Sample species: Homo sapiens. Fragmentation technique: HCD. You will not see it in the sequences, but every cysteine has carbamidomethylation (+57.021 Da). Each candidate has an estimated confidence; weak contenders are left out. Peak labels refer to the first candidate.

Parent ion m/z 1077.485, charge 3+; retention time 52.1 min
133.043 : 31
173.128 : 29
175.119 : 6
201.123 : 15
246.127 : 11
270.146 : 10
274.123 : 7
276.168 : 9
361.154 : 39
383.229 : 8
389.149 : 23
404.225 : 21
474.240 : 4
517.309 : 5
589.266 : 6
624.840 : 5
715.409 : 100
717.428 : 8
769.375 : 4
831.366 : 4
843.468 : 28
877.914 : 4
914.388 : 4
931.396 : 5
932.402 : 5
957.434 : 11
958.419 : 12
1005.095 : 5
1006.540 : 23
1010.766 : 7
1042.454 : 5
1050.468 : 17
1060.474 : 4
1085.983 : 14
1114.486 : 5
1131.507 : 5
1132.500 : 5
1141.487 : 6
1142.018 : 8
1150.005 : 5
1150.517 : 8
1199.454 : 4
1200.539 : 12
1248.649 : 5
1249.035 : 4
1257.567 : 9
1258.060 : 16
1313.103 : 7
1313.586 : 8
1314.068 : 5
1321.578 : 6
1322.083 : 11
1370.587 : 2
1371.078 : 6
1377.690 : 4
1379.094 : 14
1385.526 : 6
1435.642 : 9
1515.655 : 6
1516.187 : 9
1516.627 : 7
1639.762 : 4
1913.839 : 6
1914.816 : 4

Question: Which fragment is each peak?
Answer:
y10 1248.65
y10 2+ 624.84
y11 1377.69
y12 2+ 769.38
y15 1913.84
y15 2+ 957.43
y16 2+ 1050.47
y17 2+ 1085.98
y18 2+ 1150.01
y19 2+ 1200.54
y20 2+ 1257.57
y21 2+ 1321.58
y22 2+ 1379.09
y23 2+ 1435.64
y24 2+ 1515.66
b2 201.12
b3 361.15
b4 474.24
b5 589.27
b7 831.37
b8 932.40
b9 1060.47
b10 1131.51
y18-NH3 2+ 1141.49
y20-NH3 2+ 1249.04
y22-NH3 2+ 1370.59
b8-H2O 914.39
b9-H2O 1042.45
b10-NH3 1114.49
a2 173.13
internal-CLD 389.15
C(cam) immonium 133.04
y18 2+ isotope 1150.52
y20 2+ isotope 1258.06
y21 2+ isotope 1322.08
y22-NH3 2+ isotope 1371.08

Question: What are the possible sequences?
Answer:
1. SICLDQNTQAWCDTCEKYQPTIQTRN	almost certain